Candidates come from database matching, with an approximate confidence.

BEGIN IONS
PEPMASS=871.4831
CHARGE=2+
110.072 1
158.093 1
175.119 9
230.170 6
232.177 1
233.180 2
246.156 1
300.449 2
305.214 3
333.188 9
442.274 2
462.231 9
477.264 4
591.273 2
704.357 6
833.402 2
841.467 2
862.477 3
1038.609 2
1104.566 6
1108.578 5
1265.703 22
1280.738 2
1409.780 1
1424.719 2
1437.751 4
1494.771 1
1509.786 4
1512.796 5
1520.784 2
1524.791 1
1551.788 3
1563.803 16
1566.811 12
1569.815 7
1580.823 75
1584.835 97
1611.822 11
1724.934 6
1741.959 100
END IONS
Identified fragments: y1 +R at 175.119 | y2 +A at 246.156 | y3 +S at 333.188 | y4 +E at 462.231 | y5 +E at 591.273 | y6 +I at 704.357 | y7 +E at 833.402 | y8 +K[TMTpro] at 1265.703 | b2 +[TMTpro]-GD at 477.264 | b4 +K[TMTpro]E at 1038.609 | b6 +IE at 1280.738 | b7 +E at 1409.780 | y1-17 at 158.093 | prec-18(2+) at 862.477 | prec at 1741.959 | whole tag at 305.214
ID: [TMTpro]-GDK[TMTpro]EIEESAR
Match probability: 99%
Modified residues: a TMTpro tag on the N-terminus and a TMTpro tag on K3 | Explained intensity: 39% | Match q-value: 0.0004 | Source protein: Titin (TTN, Q8WZ42) | Position in protein: 24589-24598 | Species: Homo sapiens | Neutral mass: 1740.952 Da

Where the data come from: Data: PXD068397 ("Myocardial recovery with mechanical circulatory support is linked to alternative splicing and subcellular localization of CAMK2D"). Derived from Homo sapiens. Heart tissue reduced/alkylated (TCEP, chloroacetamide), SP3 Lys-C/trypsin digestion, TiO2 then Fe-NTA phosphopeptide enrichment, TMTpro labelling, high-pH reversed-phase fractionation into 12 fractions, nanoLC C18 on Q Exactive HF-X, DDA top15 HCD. For digestion, trypsin was used. Data were collected on Q Exactive HF-X. Fragment peaks have been charge-reduced to 1+ wherever their charge could be determined.